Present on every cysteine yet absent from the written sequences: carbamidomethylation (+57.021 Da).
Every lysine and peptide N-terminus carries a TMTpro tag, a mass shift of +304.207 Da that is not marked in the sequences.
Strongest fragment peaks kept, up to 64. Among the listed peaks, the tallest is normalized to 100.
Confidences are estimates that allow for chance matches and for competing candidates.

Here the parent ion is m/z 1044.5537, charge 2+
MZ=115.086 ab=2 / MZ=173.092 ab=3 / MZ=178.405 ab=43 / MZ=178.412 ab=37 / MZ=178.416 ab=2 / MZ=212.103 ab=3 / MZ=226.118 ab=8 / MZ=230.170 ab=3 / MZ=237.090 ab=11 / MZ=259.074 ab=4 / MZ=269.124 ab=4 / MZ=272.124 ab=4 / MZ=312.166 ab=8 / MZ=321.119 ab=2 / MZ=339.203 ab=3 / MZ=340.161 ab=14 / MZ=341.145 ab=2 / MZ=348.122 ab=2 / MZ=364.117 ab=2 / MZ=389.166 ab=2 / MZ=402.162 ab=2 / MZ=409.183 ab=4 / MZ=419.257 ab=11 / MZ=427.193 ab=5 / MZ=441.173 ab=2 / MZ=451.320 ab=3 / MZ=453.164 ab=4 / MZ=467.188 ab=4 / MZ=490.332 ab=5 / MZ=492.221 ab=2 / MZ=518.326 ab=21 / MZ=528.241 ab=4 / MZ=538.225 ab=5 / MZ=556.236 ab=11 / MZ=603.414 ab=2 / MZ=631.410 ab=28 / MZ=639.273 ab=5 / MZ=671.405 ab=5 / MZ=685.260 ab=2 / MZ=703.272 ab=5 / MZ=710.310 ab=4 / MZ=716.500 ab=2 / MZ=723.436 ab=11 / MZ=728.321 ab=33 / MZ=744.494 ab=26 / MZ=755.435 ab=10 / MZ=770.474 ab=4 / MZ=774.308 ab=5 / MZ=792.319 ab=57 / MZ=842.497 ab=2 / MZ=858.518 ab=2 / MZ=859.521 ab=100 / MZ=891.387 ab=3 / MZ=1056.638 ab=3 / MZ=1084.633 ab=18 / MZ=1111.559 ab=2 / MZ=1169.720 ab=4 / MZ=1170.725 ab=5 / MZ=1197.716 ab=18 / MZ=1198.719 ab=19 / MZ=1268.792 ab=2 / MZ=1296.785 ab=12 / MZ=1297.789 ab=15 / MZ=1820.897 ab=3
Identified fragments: y2 +M[Oxidation]A at 237.090; y4 +SE at 453.164; y9 at 792.319; y10 +V at 891.387; b1 +N at 419.257; b2 +V at 518.326; b3 +L at 631.410; b4 +L at 744.494; b5 +D at 859.521; b7 +PQ at 1084.633; b8 +L at 1197.716; b9 +V at 1296.785; y2-CH4SO at 173.092; y3-H2O at 348.122; y4-CH4SO at 389.166; y9-CH4SO at 728.321; y9-H2O at 774.308; b5-NH3 at 842.497; a2 at 490.332; a3 at 603.414; a4 at 716.500; a7 at 1056.638; a8 at 1169.720; a9 at 1268.792; internal-PGG at 212.103; internal-PQ at 226.118; internal-PGGG at 269.124; internal-PQL at 339.203; internal-PGGGA at 340.161; internal-DPQ at 341.145; internal-SEM[Oxidation] at 364.117; internal-PGGGAS at 427.193; a8 13C at 1170.725; b8 13C at 1198.719; b9 13C at 1297.789
Leading candidate: NVLLDPQLVPGGGASEM[Oxidation]A (confident)
Molecular formula: C84[13C]7H151N21[15N]2O30S
Theoretical neutral mass: 2087.0893 Da
Precursor error: +1.7 ppm
Backbone bonds with an ion: 10 of 17
Taxon: Homo sapiens
Neutral mass: 2087.093 Da
Specificity: one end was not made by the enzyme

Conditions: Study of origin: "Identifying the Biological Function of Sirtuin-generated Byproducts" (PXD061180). The sample under study is from Homo sapiens. Conditions of this sample: strain: HCT116; material: cell lysate; extract: soluble fraction after 48-58 °C heat gradient; multiplexed treatments: water control, O-acetyl-ADP-ribose, ADP-ribose, nicotinamide, NAD, AMP (1 mM each). Digestion of the proteins employed trypsin. Instrument and fragmentation method: Orbitrap Fusion Lumos, HCD.